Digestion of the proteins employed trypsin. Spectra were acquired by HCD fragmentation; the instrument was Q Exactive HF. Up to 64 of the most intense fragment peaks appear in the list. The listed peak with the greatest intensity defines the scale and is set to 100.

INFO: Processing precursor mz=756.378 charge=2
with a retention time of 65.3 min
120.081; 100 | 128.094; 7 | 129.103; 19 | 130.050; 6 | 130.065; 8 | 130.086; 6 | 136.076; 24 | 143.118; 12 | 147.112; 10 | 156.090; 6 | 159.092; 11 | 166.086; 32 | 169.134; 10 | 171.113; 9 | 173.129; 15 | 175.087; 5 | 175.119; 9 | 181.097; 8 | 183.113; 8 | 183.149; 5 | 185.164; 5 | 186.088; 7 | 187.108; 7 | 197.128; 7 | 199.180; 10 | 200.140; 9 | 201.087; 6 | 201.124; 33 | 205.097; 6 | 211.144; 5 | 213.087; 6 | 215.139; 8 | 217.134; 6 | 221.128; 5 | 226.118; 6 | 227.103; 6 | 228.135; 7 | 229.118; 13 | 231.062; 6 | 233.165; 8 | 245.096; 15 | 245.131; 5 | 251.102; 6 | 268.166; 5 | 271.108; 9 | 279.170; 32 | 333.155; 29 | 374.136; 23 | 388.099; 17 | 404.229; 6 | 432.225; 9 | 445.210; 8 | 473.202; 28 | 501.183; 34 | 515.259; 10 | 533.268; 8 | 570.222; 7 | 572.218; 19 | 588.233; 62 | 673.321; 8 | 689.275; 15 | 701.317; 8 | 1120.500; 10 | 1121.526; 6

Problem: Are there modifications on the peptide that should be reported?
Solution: Yes. What should be reported: oxidation on M7.

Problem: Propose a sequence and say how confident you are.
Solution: FGQVTPM(ox)EVDILF
P(correct): 99%

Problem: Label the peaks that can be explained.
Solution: 166.086 y1, 279.170 y2, 205.097 b2, 333.155 b3, 432.225 b4, 533.268 b5, 1120.500 b10, 515.259 b5-H2O, 404.229 a4, 374.136 internal PM(ox)E, 445.210 internal VTPM(ox), 588.233 internal PM(ox)EVD, 701.317 internal PM(ox)EVDI, 120.081 F immonium